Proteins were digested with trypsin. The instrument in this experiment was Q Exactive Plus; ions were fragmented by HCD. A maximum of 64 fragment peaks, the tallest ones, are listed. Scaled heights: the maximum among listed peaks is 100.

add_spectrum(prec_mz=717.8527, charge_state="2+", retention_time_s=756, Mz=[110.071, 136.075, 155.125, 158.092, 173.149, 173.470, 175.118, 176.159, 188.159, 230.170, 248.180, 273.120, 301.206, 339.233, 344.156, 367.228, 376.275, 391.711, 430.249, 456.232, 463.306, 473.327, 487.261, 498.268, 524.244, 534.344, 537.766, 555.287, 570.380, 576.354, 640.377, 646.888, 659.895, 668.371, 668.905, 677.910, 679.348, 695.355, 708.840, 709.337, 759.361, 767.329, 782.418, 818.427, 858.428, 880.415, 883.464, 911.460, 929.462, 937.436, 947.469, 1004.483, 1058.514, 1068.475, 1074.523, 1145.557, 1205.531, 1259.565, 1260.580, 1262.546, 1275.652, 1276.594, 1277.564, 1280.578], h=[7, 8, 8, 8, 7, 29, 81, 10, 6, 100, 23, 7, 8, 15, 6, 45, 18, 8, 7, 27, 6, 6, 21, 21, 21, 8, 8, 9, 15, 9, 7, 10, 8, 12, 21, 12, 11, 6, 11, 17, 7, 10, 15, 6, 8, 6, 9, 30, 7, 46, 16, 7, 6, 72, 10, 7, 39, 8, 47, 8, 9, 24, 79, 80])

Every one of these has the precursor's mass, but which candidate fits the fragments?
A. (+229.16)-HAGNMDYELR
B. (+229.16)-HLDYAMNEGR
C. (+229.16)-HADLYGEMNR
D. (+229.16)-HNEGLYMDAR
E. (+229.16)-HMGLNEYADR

E.

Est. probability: 99%
Explained peaks: whole tag 230.170; y1 175.118; y9 1068.475; b9 1260.580; y8 937.436; b1 367.228; b6 911.460; b6²⁺ 456.232; y4 524.244; b2 498.268; precursor-NH3²⁺ 709.337; a1 339.233; b5 782.418; b4 668.371; precursor-H2O²⁺ 708.840; y6 767.329; b7 1074.523; b3 555.287; a6 883.464; imm. Y 136.075; b5²⁺ 391.711; y1-NH3 158.092; b7²⁺ 537.766; b8 1145.557; a4 640.377; imm. H 110.071; y2-NH3 273.120; y3-NH3 344.156; y7 880.415